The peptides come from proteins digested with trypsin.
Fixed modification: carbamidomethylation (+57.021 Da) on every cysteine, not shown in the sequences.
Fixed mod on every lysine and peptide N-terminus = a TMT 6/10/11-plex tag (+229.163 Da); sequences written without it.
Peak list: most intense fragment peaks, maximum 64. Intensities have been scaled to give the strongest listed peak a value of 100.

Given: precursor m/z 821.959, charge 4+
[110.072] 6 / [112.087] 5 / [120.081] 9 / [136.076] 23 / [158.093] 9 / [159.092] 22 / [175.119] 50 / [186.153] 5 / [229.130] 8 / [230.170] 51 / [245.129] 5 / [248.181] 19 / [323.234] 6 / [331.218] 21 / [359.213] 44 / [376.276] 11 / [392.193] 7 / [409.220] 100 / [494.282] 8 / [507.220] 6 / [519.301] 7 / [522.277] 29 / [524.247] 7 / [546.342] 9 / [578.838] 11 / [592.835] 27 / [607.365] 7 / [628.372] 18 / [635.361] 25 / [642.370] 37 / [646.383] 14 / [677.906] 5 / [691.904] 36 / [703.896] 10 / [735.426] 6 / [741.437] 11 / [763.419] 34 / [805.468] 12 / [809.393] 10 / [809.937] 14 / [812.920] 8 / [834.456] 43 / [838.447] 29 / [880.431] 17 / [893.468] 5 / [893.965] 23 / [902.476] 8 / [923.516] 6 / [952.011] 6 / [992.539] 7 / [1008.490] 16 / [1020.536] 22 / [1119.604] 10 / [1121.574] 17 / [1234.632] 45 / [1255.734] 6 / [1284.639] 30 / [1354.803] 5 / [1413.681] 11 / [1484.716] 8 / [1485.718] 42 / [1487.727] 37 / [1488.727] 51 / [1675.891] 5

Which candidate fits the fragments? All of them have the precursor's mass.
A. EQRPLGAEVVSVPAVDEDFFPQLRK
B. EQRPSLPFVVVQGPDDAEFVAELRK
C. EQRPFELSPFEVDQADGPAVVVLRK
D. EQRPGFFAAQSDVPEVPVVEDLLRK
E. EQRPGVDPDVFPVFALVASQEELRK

EQRPSLPFVVVQGPDDAEFVAELRK, labeled B. How many b and y ions does each candidate match? 3 for A, 17 for B, 4 for C, 3 for D and 3 for E.

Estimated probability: 0.99
Peak identities:
y1 +K 376.276
y3++ +LR 323.234
y7++ 546.342
y9++ +AE 646.383
y10++ +D 703.896
y12++ +PD 809.937
y13 +G 1675.891
y13++ 838.447
y14++ +Q 902.476
y15++ +V 952.011
b1 +E 359.213
b7++ 519.301
b8++ +F 592.835
b9++ +V 642.370
b10++ +V 691.904
b11++ +V 741.437
b12++ +Q 805.468
y14-H2O++ 893.468
y14-NH3++ 893.965
y16-H2O++ 992.539
b6-NH3 923.516
a1 331.218
immonium R-NH3 112.087
immonium F 120.081
whole tag 230.170